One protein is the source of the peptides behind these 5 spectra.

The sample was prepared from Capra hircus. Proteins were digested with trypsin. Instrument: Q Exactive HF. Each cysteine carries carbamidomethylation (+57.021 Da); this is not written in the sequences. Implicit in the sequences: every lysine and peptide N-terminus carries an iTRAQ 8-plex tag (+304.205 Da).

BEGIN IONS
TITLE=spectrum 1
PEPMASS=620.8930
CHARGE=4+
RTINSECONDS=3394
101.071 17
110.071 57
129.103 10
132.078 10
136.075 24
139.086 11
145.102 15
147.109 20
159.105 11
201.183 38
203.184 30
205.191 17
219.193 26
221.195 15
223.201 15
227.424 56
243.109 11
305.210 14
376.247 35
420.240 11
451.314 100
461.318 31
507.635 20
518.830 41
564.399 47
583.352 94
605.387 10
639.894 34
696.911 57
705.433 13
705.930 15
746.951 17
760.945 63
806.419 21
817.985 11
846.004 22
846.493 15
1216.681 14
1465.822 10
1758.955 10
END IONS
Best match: ALKDEINQLGLLLK
Chance of being right: 0.99
Matched peaks: 451.314: y1, 583.352: b5^2+, 760.945: b8^2+, 696.911: b7^2+, 564.399: y2, 518.830: b4^2+, 376.247: b1, 639.894: b6^2+, 461.318: b3^2+, 846.004: b10^2+, 101.071: immonium Q, 305.210: intact tag, 243.109: NQ internal

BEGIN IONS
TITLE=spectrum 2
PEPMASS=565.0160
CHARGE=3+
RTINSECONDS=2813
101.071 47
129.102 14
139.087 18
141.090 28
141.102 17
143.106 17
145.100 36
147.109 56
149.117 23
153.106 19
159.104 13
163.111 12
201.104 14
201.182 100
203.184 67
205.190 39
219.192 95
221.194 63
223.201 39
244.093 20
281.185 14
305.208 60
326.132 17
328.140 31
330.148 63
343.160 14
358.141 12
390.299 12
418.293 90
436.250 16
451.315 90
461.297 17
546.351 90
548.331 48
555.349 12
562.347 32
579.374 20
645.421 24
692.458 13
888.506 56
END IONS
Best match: IQVQDLLQK
Chance of being right: 0.99
Matched peaks: 451.315: y1, 418.293: b1, 546.351: b2, 305.208: intact tag, 888.506: b5, 101.071: immonium Q, 562.347: y2-NH3, 645.421: b3, 579.374: y2, 343.160: VQD internal, 692.458: y3, 390.299: a1

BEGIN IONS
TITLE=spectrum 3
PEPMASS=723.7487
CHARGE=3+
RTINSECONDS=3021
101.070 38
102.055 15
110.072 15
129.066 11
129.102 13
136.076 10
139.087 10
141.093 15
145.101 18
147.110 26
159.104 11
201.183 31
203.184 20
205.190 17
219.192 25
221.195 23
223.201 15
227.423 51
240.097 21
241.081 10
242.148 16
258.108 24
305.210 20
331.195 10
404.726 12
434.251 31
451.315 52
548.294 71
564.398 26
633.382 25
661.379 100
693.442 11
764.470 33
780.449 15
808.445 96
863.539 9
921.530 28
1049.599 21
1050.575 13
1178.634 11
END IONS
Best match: ENIFLQEQVAELK
Chance of being right: 0.99
Matched peaks: 661.379: b3, 808.445: b4, 548.294: b2, 451.315: y1, 101.070: immonium Q, 764.470: y4, 434.251: b1, 921.530: b5, 564.398: y2, 633.382: a3, 258.108: QE internal, 240.097: QE-H2O internal, 1049.599: b6, 305.210: intact tag, 242.148: LQ internal, 102.055: immonium E, 780.449: a4, 1178.634: b7, 693.442: y3, 863.539: y5

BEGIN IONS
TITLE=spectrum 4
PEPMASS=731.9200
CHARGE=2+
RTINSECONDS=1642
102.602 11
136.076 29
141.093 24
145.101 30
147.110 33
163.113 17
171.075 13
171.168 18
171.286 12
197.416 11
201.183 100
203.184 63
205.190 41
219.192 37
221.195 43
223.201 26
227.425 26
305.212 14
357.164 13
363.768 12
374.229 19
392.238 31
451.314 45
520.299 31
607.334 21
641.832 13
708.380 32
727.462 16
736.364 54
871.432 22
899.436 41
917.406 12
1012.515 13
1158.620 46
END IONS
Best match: SQSEYLK
Chance of being right: 0.98
Matched peaks: 736.364: b4, 451.314: y1, 899.436: b5, 708.380: a4, 392.238: b1, 520.299: b2, 136.076: immonium Y, 607.334: b3, 727.462: y3, 305.212: intact tag, 1012.515: b6

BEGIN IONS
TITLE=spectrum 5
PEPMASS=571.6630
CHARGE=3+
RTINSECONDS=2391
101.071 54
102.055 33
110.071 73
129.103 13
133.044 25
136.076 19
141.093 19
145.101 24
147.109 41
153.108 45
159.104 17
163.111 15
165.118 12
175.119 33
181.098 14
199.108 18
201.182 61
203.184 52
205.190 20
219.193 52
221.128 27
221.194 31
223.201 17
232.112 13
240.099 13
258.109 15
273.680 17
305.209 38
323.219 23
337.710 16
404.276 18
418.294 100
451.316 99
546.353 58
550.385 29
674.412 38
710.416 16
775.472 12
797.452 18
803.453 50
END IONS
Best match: LQQELSCVK
Chance of being right: 0.99
Matched peaks: 418.294: b1, 451.316: y1, 546.353: b2, 101.071: immonium Q, 803.453: b4, 674.412: b3, 305.209: intact tag, 102.055: immonium E, 550.385: y2, 133.044: immonium C(cam), 797.452: y4, 710.416: y3

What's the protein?
Golgin A4 (GOLGA4, A0A452EUH7).